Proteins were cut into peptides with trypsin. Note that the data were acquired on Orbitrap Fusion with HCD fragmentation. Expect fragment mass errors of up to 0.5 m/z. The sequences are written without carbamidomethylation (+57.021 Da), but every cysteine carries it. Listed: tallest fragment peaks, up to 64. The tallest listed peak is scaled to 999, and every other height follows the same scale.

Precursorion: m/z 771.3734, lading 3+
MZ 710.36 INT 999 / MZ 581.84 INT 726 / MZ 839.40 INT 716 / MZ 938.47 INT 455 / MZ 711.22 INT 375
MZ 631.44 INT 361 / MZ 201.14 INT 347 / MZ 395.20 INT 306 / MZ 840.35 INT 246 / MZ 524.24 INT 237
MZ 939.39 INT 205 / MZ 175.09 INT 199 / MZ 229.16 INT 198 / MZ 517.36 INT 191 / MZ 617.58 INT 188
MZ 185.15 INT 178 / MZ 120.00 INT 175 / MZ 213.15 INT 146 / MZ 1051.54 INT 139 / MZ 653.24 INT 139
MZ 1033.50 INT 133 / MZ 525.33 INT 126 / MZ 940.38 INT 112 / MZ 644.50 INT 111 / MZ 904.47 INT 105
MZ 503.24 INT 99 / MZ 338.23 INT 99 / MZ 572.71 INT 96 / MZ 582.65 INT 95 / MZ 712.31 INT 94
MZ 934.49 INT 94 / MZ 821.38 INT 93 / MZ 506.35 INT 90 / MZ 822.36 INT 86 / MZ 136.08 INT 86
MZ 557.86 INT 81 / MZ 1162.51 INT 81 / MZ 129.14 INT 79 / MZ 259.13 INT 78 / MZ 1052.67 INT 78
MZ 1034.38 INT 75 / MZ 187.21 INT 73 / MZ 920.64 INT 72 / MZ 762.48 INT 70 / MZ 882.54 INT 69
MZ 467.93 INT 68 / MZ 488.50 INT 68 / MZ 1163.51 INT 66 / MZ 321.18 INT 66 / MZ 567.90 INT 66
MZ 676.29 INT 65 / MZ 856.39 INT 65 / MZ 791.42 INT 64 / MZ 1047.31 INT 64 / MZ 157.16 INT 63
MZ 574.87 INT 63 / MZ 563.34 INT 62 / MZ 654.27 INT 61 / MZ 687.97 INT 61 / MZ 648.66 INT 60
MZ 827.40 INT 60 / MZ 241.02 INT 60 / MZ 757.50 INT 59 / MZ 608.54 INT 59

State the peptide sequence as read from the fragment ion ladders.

The precursor m/z of 771.3734 at charge 3+ translates to a neutral mass of 2311.098 Da.

Series: y; read from: C-terminus; start: water plus a proton (19.018):
y1 175.09: +156.07 = R
y2 338.23: +163.14 = Y
y3 395.20: +56.97 = G
y4 524.24: +129.04 = E
y5 653.24: +129.00 = E
y6 710.36: +57.12 = G
y7 839.40: +129.04 = E
y8 938.47: +99.07 = V
y9 1051.54: +113.07 = L/I
From the last y ion to the intact peptide (MH+): 1260.57 = a gap that this step does not resolve

The b-ion series, read from the N-terminus, with a start of 1.007 (one proton):
b2 229.16: +228.15 = tentatively D + L/I, or E + V, or M + P, or N + N, order unknown
b 791.42: +562.26 = a gap that this step does not resolve
b 904.47: +113.05 = L/I
b 1033.50: +129.03 = E
b 1162.51: +129.01 = E

Joining the ladders at b 1162.51 and y 1051.54: 99.06 = V

That gives [gap 228.15][gap 562.26]LEEVLVEGEEGYR; these steps do not settle the rest. Read L as L or I.

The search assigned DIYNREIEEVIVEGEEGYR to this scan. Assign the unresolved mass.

Gap 228.15 -> DI (228.111)
Gap 562.26 -> YNRE (562.250)
The whole peptide comes to 2311.097 Da, against 2311.098 measured.

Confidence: confident
Assignments: 136.08 is Y immonium | 157.16 is y1-H2O | 175.09 is y1 | 201.14 is a2 | 229.16 is b2 | 321.18 is y2-NH3 | 338.23 is y2 | 395.20 is y3 | 506.35 is b4 or y4-H2O | 517.36 is b8^2 or y9-H2O^2 | 524.24 is y4 | 572.71 is b9-H2O^2 | 581.84 is b9^2 | 631.44 is b10^2 | 653.24 is y5 | 654.27 is y5 iso1 | 687.97 is b11^2 | 710.36 is y6 | 711.22 is y6 iso1 | 791.42 is b6 | 821.38 is y7-H2O or b14-H2O^2 | 839.40 is y7 | 840.35 is y7 iso1 | 904.47 is b7 | 938.47 is y8 | 939.39 is y8 iso1 | 1033.50 is b8 | 1034.38 is b8 iso1 | 1051.54 is y9 | 1052.67 is y9 iso1 | 1162.51 is b9 | 1163.51 is b9 iso1